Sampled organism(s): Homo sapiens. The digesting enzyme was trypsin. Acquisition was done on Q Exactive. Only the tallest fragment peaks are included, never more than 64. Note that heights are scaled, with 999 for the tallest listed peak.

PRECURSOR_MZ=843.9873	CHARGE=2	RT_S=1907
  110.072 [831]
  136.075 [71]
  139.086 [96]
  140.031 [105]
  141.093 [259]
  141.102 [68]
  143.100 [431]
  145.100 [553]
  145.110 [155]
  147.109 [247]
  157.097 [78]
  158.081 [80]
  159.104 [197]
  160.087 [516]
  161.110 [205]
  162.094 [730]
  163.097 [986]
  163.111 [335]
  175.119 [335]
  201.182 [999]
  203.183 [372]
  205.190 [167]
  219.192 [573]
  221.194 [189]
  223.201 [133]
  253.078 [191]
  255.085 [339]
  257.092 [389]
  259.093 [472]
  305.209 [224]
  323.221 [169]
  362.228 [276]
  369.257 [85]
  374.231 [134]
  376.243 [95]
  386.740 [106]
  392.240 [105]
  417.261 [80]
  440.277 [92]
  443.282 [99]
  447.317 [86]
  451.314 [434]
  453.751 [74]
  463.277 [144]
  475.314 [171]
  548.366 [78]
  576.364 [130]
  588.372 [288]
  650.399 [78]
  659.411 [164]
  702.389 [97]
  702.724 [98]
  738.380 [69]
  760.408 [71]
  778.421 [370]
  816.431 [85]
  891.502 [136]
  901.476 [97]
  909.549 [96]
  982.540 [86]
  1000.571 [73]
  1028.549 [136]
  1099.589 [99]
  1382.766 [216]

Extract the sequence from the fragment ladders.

Precursor m/z = 843.9873, charge = 2+, neutral mass = 1685.960 Da.

Reading from the C-terminal end, the y series starts at water plus a proton (19.018):
y1 451.314: +432.296 = K(+304.21)
y2 588.372: +137.058 = H
y3 659.411: +71.039 = A
y5 909.549: +250.138 = a mass that would fit H + L/I
Step from the last y ion to MH+: 777.42 = an open gap

b series, reading in from the N-terminus, initial value a proton (1.007):
b1 392.240: +391.233 = S with the terminal +304.21
b2 463.277: +71.037 = A
b3 576.364: +113.087 = L/I
b5 778.421: +202.057 = a mass that would fit D + S
b6 891.502: +113.081 = L/I
b7 1028.549: +137.047 = H
b8 1099.589: +71.040 = A
From: last b ion; to: whole peptide (MH+ - H2O); difference: 569.37 = a mass that would fit H + K(+304.21)

What the steps support is (+304.21)-SAL[202.057 Da]LHAHK(+304.21); they leave the rest open. L = Leu or Ile.

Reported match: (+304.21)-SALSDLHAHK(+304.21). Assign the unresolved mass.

202.057 Da is SD, whose residues add up to 202.059.
Whole peptide: calculated 1685.967 Da, measured 1685.960.

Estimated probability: 0.99
Peak labels: 110.072 = imm(H), 305.209 = whole tag, 392.240 = b1, 451.314 = y1, 463.277 = b2, 548.366 = a3, 576.364 = b3, 588.372 = y2, 659.411 = y3, 760.408 = b5-H2O, 778.421 = b5, 891.502 = b6, 909.549 = y5, 1028.549 = b7, 1099.589 = b8